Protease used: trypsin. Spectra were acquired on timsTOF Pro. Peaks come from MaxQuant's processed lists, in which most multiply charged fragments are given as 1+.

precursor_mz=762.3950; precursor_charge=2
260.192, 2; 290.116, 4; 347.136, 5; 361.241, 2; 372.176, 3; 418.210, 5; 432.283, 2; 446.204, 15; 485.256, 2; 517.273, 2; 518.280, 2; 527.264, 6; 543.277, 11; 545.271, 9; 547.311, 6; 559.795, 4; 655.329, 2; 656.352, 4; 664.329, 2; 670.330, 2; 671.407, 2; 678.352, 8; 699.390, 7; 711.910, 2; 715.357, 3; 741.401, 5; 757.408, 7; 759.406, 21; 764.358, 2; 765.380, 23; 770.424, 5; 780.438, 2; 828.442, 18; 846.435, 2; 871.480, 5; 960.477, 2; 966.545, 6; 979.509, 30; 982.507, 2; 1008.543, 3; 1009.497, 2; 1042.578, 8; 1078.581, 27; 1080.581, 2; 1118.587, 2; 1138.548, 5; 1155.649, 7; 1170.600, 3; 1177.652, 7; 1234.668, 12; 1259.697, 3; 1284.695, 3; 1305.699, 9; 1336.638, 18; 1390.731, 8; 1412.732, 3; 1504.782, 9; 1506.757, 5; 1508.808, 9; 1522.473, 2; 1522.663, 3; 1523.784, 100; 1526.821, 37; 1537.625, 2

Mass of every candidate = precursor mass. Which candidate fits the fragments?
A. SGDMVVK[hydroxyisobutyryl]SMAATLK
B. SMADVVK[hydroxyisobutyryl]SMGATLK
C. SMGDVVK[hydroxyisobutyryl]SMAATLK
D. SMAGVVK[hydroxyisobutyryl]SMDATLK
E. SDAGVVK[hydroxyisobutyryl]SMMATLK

Option D, SMAGVVK[hydroxyisobutyryl]SMDATLK. Matched b and y ions: 3 for A, 6 for B, 4 for C, 17 for D and 3 for E.

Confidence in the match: fairly confident
Labelled peaks:
- y2, 260.192
- b3, 290.116
- b4, 347.136
- y3, 361.241
- a5, 418.210
- y4, 432.283
- b5, 446.204
- b6-H2O, 527.264
- b6, 545.271
- y5, 547.311
- y6, 678.352
- b7-H2O, 741.401
- b7, 759.406
- y7, 765.380
- b8-H2O, 828.442
- b8, 846.435
- y8, 979.509
- y9, 1078.581
- y10, 1177.652
- y11, 1234.668
- y12, 1305.699
- precursor, 1523.784